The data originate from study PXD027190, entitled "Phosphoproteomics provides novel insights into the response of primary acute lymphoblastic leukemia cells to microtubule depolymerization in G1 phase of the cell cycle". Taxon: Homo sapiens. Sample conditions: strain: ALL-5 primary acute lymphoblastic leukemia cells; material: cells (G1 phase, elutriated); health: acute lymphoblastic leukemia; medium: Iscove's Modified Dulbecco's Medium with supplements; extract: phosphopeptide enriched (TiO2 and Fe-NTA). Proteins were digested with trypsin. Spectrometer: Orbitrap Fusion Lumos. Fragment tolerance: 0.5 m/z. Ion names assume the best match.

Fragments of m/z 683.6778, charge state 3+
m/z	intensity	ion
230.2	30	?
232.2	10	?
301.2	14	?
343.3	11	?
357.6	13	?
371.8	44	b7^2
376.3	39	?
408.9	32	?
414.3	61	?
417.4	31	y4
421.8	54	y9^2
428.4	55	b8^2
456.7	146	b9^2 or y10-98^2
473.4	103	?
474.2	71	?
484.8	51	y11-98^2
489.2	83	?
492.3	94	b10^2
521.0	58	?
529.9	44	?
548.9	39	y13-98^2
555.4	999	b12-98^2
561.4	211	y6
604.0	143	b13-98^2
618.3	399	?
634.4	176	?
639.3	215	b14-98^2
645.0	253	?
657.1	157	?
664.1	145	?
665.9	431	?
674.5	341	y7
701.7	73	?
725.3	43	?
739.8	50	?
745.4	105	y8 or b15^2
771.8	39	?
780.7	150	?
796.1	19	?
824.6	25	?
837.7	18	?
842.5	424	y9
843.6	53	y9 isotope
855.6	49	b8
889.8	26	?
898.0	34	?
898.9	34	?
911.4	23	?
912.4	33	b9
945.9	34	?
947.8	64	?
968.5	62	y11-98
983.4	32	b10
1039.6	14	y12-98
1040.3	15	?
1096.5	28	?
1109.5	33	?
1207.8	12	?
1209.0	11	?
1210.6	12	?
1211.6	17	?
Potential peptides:
1. (+229.16)-RAGGGGGLGAGS(+79.97)PALSGGQGR: very high, 99%
PTMs: a TMT 6/10/11-plex tag on the N-terminus and phosphorylation on S12
Formula: C77[13C]4H139N29[15N]O30P
Theoretical neutral mass: 2048.0116 Da
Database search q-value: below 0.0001
Species: Homo sapiens
Observed mass: 2048.012 Da